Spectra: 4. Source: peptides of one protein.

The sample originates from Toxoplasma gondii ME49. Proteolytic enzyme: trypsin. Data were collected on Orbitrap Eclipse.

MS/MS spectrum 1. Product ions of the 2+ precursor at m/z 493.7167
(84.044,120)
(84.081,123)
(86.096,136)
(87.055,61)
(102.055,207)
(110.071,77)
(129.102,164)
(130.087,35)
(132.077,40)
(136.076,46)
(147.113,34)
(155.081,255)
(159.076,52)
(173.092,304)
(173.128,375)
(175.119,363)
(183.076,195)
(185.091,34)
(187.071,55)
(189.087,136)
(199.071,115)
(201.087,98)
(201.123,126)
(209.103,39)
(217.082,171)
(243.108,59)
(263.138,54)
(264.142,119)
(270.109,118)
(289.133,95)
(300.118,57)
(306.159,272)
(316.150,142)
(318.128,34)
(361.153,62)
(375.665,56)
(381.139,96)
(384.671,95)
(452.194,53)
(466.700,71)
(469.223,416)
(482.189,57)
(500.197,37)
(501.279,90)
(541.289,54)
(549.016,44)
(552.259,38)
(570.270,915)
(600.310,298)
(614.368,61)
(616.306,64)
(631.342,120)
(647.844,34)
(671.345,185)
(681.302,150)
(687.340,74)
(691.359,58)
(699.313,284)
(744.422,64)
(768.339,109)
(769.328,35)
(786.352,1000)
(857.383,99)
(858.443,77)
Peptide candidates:
- EASETYMR	secure, 99%
What each peak is:
(84.044,120) <immonium E-H2O>
(84.081,123) <?>
(86.096,136) <?>
(87.055,61) <?>
(102.055,207) <a1>
(110.071,77) <?>
(129.102,164) <?>
(130.087,35) <?>
(132.077,40) <?>
(136.076,46) <immonium Y>
(147.113,34) <?>
(155.081,255) <?>
(159.076,52) <int AS>
(173.092,304) <a2>
(173.128,375) <?>
(175.119,363) <y1>
(183.076,195) <b2-H2O>
(185.091,34) <?>
(187.071,55) <?>
(189.087,136) <int SE-CO>
(199.071,115) <int SE-H2O>
(201.087,98) <b2>
(201.123,126) <?>
(209.103,39) <?>
(217.082,171) <int SE>
(243.108,59) <?>
(263.138,54) <?>
(264.142,119) <?>
(270.109,118) <b3-H2O>
(289.133,95) <y2-NH3>
(300.118,57) <int SET-H2O>
(306.159,272) <y2>
(316.150,142) <?>
(318.128,34) <int SET>
(361.153,62) <?>
(375.665,56) <?>
(381.139,96) <?>
(384.671,95) <y6-H2O++>
(452.194,53) <y3-NH3>
(466.700,71) <?>
(469.223,416) <y3>
(482.189,57) <?>
(500.197,37) <b5-H2O>
(501.279,90) <?>
(541.289,54) <?>
(549.016,44) <?>
(552.259,38) <y4-H2O>
(570.270,915) <y4>
(600.310,298) <?>
(614.368,61) <?>
(616.306,64) <?>
(631.342,120) <?>
(647.844,34) <?>
(671.345,185) <?>
(681.302,150) <y5-H2O>
(687.340,74) <?>
(691.359,58) <?>
(699.313,284) <y5>
(744.422,64) <?>
(768.339,109) <y6-H2O>
(769.328,35) <?>
(786.352,1000) <y6>
(857.383,99) <y7>
(858.443,77) <?>

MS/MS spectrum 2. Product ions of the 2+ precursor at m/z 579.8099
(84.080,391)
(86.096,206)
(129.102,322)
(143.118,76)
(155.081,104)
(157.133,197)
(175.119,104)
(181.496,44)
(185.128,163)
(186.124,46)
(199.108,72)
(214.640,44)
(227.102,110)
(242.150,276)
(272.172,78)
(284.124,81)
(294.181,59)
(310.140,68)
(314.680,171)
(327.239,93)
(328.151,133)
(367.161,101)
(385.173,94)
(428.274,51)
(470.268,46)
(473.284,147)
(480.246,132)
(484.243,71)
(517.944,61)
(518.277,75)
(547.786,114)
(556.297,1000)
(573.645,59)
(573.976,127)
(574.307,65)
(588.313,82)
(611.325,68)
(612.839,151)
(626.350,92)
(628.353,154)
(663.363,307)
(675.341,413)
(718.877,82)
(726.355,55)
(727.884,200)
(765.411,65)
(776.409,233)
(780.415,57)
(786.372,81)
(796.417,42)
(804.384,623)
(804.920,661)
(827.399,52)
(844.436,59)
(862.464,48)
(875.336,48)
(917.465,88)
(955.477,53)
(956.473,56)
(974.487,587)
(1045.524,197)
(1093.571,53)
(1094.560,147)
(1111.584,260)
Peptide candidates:
- LAGLESDVQAR	secure, 99%
What each peak is:
(84.080,391) <?>
(86.096,206) <immonium L/I>
(129.102,322) <?>
(143.118,76) <?>
(155.081,104) <?>
(157.133,197) <a2>
(175.119,104) <y1>
(181.496,44) <?>
(185.128,163) <b2>
(186.124,46) <?>
(199.108,72) <?>
(214.640,44) <?>
(227.102,110) <?>
(242.150,276) <b3>
(272.172,78) <?>
(284.124,81) <?>
(294.181,59) <?>
(310.140,68) <?>
(314.680,171) <?>
(327.239,93) <?>
(328.151,133) <?>
(367.161,101) <?>
(385.173,94) <?>
(428.274,51) <?>
(470.268,46) <?>
(473.284,147) <y4>
(480.246,132) <?>
(484.243,71) <?>
(517.944,61) <?>
(518.277,75) <?>
(547.786,114) <?>
(556.297,1000) <?>
(573.645,59) <?>
(573.976,127) <?>
(574.307,65) <?>
(588.313,82) <y5>
(611.325,68) <?>
(612.839,151) <?>
(626.350,92) <?>
(628.353,154) <?>
(663.363,307) <?>
(675.341,413) <y6>
(718.877,82) <?>
(726.355,55) <?>
(727.884,200) <?>
(765.411,65) <?>
(776.409,233) <?>
(780.415,57) <?>
(786.372,81) <y7-H2O>
(796.417,42) <?>
(804.384,623) <y7>
(804.920,661) <?>
(827.399,52) <?>
(844.436,59) <?>
(862.464,48) <?>
(875.336,48) <?>
(917.465,88) <y8>
(955.477,53) <?>
(956.473,56) <y9-H2O>
(974.487,587) <y9>
(1045.524,197) <y10>
(1093.571,53) <?>
(1094.560,147) <?>
(1111.584,260) <?>
Probable co-eluting peptide: KGPETIPGLTDAERPR (3+), giving b2 186.124, y2 272.172, y3 428.274, b6 626.350, y5 628.353, y10 1111.584

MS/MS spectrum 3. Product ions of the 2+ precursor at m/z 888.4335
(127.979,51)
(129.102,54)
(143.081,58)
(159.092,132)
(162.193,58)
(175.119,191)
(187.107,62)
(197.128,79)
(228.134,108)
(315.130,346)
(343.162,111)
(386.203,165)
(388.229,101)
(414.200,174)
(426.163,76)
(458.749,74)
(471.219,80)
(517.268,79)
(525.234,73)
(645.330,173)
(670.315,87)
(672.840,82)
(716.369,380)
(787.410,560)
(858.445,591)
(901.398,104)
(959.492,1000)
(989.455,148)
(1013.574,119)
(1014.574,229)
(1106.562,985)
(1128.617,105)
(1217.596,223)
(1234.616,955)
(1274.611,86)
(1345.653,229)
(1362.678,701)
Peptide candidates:
- AAGDVQQFTAAAQEAAAR	probable, 90%
What each peak is:
(127.979,51) <?>
(129.102,54) <?>
(143.081,58) <b2>
(159.092,132) <?>
(162.193,58) <?>
(175.119,191) <y1>
(187.107,62) <?>
(197.128,79) <?>
(228.134,108) <int VQ>
(315.130,346) <b4>
(343.162,111) <int DVQ>
(386.203,165) <a5>
(388.229,101) <y4>
(414.200,174) <b5>
(426.163,76) <?>
(458.749,74) <?>
(471.219,80) <int DVQQ>
(517.268,79) <y5>
(525.234,73) <b6-NH3>
(645.330,173) <y6>
(670.315,87) <b7>
(672.840,82) <y13-H2O++>
(716.369,380) <y7>
(787.410,560) <y8>
(858.445,591) <y9>
(901.398,104) <b9-NH3>
(959.492,1000) <y10>
(989.455,148) <b10>
(1013.574,119) <?>
(1014.574,229) <?>
(1106.562,985) <y11>
(1128.617,105) <?>
(1217.596,223) <y12-NH3>
(1234.616,955) <y12>
(1274.611,86) <?>
(1345.653,229) <y13-NH3>
(1362.678,701) <y13>

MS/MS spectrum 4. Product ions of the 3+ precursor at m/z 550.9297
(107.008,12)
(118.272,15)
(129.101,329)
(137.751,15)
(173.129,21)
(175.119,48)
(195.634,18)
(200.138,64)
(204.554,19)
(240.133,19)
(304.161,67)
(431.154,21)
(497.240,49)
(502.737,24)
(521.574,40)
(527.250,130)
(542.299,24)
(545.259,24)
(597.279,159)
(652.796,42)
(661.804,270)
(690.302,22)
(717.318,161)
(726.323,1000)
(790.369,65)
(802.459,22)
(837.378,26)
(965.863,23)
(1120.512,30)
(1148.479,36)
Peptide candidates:
- AKEEAERFEQEER	secure, 99%
What each peak is:
(107.008,12) <?>
(118.272,15) <?>
(129.101,329) <?>
(137.751,15) <?>
(173.129,21) <?>
(175.119,48) <y1>
(195.634,18) <?>
(200.138,64) <b2>
(204.554,19) <?>
(240.133,19) <?>
(304.161,67) <y2>
(431.154,21) <?>
(497.240,49) <y7++>
(502.737,24) <?>
(521.574,40) <?>
(527.250,130) <y12+++>
(542.299,24) <?>
(545.259,24) <?>
(597.279,159) <y9++>
(652.796,42) <y10-H2O++>
(661.804,270) <y10++>
(690.302,22) <y5>
(717.318,161) <y11-H2O++>
(726.323,1000) <y11++>
(790.369,65) <y12++>
(802.459,22) <?>
(837.378,26) <y6>
(965.863,23) <?>
(1120.512,30) <?>
(1148.479,36) <?>

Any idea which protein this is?
Glyceraldehyde-3-phosphate dehydrogenase GAPDH2 (GAPDH2, A0A125YM60).

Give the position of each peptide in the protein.
AAGDVQQFTAAAQEAAAR (123-140), AKEEAERFEQEER (182-194), LAGLESDVQAR (249-259), EASETYMR (910-917).

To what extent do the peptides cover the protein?
50 of 995 residues covered (5%).